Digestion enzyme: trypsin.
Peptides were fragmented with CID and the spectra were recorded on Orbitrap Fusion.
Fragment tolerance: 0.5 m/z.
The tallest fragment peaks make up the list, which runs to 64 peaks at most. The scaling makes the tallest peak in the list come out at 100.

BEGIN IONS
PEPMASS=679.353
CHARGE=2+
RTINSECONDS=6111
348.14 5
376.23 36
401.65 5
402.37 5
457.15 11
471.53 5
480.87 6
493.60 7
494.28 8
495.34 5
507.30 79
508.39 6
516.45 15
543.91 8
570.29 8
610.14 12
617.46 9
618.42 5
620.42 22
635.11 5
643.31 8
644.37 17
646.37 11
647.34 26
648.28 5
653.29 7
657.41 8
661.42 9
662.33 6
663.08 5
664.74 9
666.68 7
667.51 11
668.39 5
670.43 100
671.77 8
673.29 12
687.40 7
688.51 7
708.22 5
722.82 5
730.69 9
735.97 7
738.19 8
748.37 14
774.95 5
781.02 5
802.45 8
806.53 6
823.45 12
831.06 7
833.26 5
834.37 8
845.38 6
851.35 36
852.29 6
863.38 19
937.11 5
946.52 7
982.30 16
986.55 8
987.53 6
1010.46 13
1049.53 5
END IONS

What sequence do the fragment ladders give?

The precursor m/z of 679.353 at charge 2+ translates to a neutral mass of 1356.691 Da.

Beginning at water plus a proton (19.018), read the y ions from the C-terminus:
y1 376.23: +357.21 = K(+229.16)
y2 507.30: +131.07 = M
y3 620.42: +113.12 = L/I
y4 748.37: +127.95 = Q
y5 863.38: +115.01 = D
y6 1010.46: +147.08 = F
From: last y ion; to: whole peptide (MH+); difference: 347.24 = an unassigned stretch

b-ion ladder, read starting at the N-terminus, from a single proton (1.007):
b? 348.14: +347.13 = an unassigned stretch
b? 610.14: +262.00 = possibly D + F, or D + M(+15.99), or M + M, or V + Y
b? 738.19: +128.05 = Q
b? 851.35: +113.16 = L/I
b? 982.30: +130.95 = M
Difference between MH+ less water and the last b ion: 357.39 = K(+229.16)

Partial sequence: [347.13]FDQLMK[TMT6plex]. Any L could be I.

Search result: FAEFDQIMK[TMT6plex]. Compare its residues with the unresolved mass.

- FAE: calculated 347.148, observed 347.13
Total: 1356.695 Da calculated, 1356.691 Da from the precursor.

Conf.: 99%
Annotated peaks:
670.43 → precursor-H2O++
507.30 → y2
851.35 → b7
376.23 → y1
620.42 → y3
863.38 → y5
982.30 → b8
748.37 → y4
1010.46 → y6
610.14 → b5
738.19 → b6
834.37 → b7-NH3
852.29 → b7 13C
845.38 → y5-H2O
508.39 → y2 13C
348.14 → b3
833.26 → b7-H2O